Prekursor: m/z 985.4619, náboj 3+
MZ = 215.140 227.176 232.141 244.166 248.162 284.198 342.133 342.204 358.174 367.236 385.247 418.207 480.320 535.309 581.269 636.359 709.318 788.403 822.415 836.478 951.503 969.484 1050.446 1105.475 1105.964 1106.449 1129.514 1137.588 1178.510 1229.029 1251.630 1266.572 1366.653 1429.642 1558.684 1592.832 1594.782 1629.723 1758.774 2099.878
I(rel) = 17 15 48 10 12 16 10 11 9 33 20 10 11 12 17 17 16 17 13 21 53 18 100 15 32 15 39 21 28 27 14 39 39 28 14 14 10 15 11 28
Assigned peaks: -
Sequence: no reliable match
Observed mass: 2953.364 Da

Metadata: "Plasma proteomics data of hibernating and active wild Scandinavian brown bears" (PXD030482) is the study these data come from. Taxonomy: Ursus arctos arctos. Digestion: trypsin. For these measurements the instrument was Q Exactive HF and fragmentation was done by HCD.